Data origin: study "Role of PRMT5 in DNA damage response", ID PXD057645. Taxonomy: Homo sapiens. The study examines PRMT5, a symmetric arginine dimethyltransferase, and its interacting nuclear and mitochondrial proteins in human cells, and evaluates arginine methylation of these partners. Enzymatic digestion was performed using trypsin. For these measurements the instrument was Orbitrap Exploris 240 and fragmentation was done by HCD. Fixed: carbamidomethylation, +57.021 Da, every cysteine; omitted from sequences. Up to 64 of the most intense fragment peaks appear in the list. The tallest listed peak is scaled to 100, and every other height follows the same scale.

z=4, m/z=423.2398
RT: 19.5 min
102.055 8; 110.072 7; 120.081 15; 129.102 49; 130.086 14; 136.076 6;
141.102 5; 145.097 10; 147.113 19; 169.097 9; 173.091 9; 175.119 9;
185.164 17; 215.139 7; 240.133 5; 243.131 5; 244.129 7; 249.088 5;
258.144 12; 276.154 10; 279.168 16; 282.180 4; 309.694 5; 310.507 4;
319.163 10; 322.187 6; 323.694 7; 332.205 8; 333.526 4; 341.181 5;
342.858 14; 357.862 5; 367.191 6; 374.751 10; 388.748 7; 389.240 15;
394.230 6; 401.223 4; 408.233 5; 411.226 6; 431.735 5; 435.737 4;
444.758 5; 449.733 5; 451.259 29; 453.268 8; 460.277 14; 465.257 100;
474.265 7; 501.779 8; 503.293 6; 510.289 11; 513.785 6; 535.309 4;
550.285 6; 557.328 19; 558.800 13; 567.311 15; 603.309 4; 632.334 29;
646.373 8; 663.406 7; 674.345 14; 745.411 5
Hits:
- KAIRGHLENNPALEK [confident, 99%]
Calculated mass: 1688.9322 Da | Precursor mass error: -1.2 ppm | Intensity explained: 41% | Cleavages seen: 9 of 14 | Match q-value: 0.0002 | Residues the ladder does not order: K1-H6
Peak annotations: 102.055: imm E | 110.072: imm H | 129.102: y1-H2O+ | 130.086: y1-NH3+ | 147.113: y1+ | 258.144: y2-H2O+ | 276.154: y2+ | 279.168: y5++ | 282.180: internal PAL | 323.694: b6-NH3++ | 332.205: b6++ | 388.748: b7++ | 389.240: y3+ | 411.226: internal PALE | 444.758: b8-NH3++ | 453.268: b8++ | 460.277: y4+ | 501.779: b9-NH3++ | 510.289: b9++ | 557.328: y5+ | 558.800: b10-NH3++ | 567.311: b10++ | 646.373: b6-NH3+ | 663.406: b6+